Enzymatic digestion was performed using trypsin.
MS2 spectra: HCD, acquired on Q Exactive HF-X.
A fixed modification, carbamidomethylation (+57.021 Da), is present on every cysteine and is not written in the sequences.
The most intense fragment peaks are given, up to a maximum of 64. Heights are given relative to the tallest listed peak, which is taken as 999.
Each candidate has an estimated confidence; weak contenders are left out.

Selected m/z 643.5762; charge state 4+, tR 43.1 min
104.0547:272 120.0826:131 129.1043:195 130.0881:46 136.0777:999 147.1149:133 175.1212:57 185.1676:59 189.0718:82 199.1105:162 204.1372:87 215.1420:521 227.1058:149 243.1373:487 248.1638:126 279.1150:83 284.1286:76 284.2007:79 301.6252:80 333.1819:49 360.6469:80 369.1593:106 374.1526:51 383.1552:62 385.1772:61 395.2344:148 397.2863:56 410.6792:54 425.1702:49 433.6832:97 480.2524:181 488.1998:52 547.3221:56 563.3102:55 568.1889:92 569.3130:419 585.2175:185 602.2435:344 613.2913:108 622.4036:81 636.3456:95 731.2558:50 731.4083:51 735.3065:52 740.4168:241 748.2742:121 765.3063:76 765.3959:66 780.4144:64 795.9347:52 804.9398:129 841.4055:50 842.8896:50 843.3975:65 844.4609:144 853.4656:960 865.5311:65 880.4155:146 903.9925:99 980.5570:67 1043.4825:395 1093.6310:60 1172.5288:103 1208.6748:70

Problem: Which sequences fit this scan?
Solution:
1) MGGQNNYTPEGTLDIDKDKVFTK, near certain, 99%

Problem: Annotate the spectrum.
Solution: 104.0547 Imm-M, 120.0826 Imm-F, 129.1043 y1-H2O, 130.0881 y1-NH3, 136.0777 Imm-Y, 147.1149 y1, 189.0718 b2, 199.1105 internal-TP, 215.1420 internal-TL, 227.1058 internal-PE, 248.1638 y2, 284.1286 internal-PEG, 374.1526 b4, 385.1772 internal-TPEG, 395.2344 y3, 488.1998 b5, 547.3221 y9^2, 569.3130 y15^3, 585.2175 b6-NH3, 602.2435 b6, 613.2913 internal-PEGTLD, 622.4036 y5, 731.4083 y13-H2O^2, 740.4168 y13^2, 748.2742 b7-NH3, 765.3063 b7, 795.9347 y14-H2O^2, 804.9398 y14^2, 844.4609 y15-H2O^2, 853.4656 y15^2, 865.5311 y7, 903.9925 y16^2, 980.5570 y8, 1093.6310 y9, 1208.6748 y10

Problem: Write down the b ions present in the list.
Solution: b2, b4, b5, b6 and b7.

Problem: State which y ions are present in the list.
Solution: y1, y2, y3, y5, y7, y8, y9, y10, y13, y14, y15 and y16.